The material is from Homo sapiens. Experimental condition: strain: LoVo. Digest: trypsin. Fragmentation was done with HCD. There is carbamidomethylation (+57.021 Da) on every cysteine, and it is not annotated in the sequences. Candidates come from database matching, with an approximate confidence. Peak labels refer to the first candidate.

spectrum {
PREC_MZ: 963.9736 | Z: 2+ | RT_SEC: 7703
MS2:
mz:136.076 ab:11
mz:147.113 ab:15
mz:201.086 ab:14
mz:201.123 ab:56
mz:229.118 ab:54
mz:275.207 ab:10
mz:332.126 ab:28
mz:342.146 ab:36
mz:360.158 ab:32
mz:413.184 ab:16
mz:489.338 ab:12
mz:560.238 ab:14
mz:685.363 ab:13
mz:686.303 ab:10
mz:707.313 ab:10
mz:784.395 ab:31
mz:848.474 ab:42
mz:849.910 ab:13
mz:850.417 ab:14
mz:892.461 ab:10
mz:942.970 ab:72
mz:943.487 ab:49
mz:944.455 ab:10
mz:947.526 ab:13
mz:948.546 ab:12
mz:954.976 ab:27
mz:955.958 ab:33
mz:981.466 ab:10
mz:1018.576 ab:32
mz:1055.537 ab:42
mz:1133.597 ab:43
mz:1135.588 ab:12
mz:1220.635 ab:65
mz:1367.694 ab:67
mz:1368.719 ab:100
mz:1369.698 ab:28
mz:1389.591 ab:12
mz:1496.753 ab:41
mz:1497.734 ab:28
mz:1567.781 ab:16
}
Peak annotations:
y_1 +K	147.113
y_2 +K	275.207
y_4 +TL	489.338
y_7 +TEE	848.474
y_9 +AV	1018.576
y_10 +D	1133.597
y_11 +S	1220.635
y_12 +F	1367.694
y_13 +E	1496.753
y_14 +A	1567.781
y_14++	784.395
y_15++ +M	849.910
b_2 +EV	229.118
b_3 +M	360.158
b_5 +AE	560.238
b_6 +F	707.313
b_3-H2O	342.146
b_4-H2O	413.184
a_2	201.123
int AE	201.086
int MAE	332.126
y_15++ isotope	850.417
Call: EVMAEFSDAVTEETLKK
Reliability: confident
Other contenders: nothing close
PTMs: none | Formula: C83H135N19O31S | Theoretical neutral mass: 1925.9292 Da | Bonds covered: 11 of 16 | Protein: Prolyl 3-hydroxylase OGFOD1 (OGFOD1, Q8N543) | Organism: Homo sapiens | Stretches of unproven order: E1-V2, A9-V10, T11-E13, T14-L15